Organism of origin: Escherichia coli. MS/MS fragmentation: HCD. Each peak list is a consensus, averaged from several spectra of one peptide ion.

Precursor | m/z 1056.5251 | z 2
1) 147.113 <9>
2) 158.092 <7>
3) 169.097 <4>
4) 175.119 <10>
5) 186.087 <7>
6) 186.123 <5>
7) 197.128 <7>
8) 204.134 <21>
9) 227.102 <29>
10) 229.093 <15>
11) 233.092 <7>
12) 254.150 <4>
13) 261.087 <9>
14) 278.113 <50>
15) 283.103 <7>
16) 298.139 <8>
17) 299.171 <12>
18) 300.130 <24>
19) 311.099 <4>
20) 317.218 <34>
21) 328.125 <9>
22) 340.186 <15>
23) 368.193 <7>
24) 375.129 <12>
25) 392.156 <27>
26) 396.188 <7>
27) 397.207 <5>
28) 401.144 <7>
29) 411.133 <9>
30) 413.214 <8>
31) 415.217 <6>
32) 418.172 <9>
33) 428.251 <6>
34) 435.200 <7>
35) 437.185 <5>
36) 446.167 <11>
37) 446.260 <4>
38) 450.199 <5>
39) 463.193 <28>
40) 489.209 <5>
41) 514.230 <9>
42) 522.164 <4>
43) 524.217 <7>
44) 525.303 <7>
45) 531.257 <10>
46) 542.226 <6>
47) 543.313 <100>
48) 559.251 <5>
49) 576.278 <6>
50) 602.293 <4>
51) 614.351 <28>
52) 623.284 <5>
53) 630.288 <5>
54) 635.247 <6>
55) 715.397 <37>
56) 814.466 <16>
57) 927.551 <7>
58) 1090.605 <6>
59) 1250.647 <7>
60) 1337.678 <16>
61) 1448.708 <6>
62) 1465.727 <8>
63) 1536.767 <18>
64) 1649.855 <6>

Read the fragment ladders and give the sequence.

Neutral mass 2111.036 Da (precursor m/z 1056.5251, 2+).

y series, read from the C-terminus, beginning at water plus a proton (19.018):
y1 147.113: +128.095 = K
y2 204.134: +57.021 = G
y3 317.218: +113.084 = L/I
y4 446.260: +129.042 = E
y5 543.313: +97.053 = P
y6 614.351: +71.038 = A
y7 715.397: +101.046 = T
y8 814.466: +99.069 = V
y9 927.551: +113.085 = L/I
y10 1090.605: +163.054 = Y
y 1250.647: +160.042 = maybe C + G; order not shown
y 1337.678: +87.031 = S
y 1465.727: +128.049 = Q
y 1536.767: +71.040 = A
y 1649.855: +113.088 = L/I
Going from the last y ion to the whole peptide (MH+): 462.19 = an unresolved gap

We read the b series from the N-terminus, starting from a proton (1.007):
b2 278.113: +277.106 = maybe N + Y; order not shown
b3 392.156: +114.043 = N
b4 463.193: +71.037 = A
b5 576.278: +113.085 = L/I

The steps fix (277.106 Da)NALAQS(160.042 Da)YLVTAPELGK, where a mass stands for residues that they leave open. L is written for L/I.

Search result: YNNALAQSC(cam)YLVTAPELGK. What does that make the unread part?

YN accounts for the 277.106 gap (calc. 277.106).
C(cam) accounts for the 160.042 gap (calc. 160.031).
The peptide's calculated mass is 2111.036 Da.

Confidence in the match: 99%
Marked peaks:
* 147.113 = y(1)
* 204.134 = y(2)
* 317.218 = y(3)
* 446.260 = y(4)
* 543.313 = y(5)
* 614.351 = y(6)
* 715.397 = y(7)
* 814.466 = y(8)
* 927.551 = y(9)
* 1090.605 = y(10)
* 1250.647 = y(11)
* 1337.678 = y(12)
* 1465.727 = y(13)
* 1536.767 = y(14)
* 1649.855 = y(15)
* 278.113 = b(2)
* 392.156 = b(3)
* 463.193 = b(4)
* 576.278 = b(5)
* 186.123 = y(2)-H2O
* 428.251 = y(4)-H2O
* 525.303 = y(5)-H2O
* 1448.708 = y(13)-NH3
* 261.087 = b(2)-NH3
* 375.129 = b(3)-NH3
* 446.167 = b(4)-NH3
* 559.251 = b(5)-NH3
* 630.288 = b(6)-NH3
* 435.200 = a(4)
* 158.092 = int. NA-CO
* 169.097 = int. AP
* 186.087 = int. NA
* 227.102 = int. PE
* 229.093 = int. NN
* 298.139 = int. APE
* 299.171 = int. NAL
* 300.130 = int. NNA
* 340.186 = int. PEL
* 397.207 = int. PELG
* 411.133 = int. SC(cam)Y
* 413.214 = int. NNAL
* 437.185 = int. C(cam)YL
* 524.217 = int. SC(cam)YL